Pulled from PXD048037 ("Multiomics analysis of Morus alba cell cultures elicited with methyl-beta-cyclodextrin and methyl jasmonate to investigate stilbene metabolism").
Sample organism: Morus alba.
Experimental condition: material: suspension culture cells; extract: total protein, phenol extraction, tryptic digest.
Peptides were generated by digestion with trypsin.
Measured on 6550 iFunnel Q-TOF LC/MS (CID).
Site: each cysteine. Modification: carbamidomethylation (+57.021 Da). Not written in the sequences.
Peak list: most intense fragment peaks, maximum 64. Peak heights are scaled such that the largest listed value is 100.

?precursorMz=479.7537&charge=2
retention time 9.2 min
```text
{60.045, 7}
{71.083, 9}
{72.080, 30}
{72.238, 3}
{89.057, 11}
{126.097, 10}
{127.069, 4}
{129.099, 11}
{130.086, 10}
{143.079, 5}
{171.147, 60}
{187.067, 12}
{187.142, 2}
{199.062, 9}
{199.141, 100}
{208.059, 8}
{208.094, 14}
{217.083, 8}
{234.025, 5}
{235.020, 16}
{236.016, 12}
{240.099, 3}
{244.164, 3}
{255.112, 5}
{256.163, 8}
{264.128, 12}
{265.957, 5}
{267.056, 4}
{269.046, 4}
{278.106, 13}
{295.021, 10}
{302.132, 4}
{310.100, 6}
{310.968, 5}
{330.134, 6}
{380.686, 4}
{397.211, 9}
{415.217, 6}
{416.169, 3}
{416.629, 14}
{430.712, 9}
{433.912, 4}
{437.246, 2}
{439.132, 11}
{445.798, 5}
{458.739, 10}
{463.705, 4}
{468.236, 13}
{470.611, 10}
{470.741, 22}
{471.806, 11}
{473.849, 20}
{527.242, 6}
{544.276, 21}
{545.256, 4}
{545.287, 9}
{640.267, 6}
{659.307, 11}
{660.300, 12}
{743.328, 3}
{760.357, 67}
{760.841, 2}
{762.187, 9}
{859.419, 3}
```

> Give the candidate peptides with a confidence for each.
VVTDPNTGR
Confidence: probable, 90%

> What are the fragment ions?
544.276 y5; 659.307 y6 +D; 760.357 y7 +T; 380.686 y7²⁺; 859.419 y8 +V; 199.141 b2 +VV; 415.217 b4 +TD; 264.128 y5-NH3²⁺; 743.328 y7-NH3; 397.211 b4-H2O; 171.147 a2; 470.741 parent-H2O²⁺; 217.083 internal-TD; 72.080 Imm-V

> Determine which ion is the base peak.
m/z 199.141 corresponds to b2, i.e. the first 2 residues (VV), charge 1+.

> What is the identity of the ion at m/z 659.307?
The ion observed at m/z 659.307 is y6. It represents the last 6 residues (DPNTGR), charge 1+.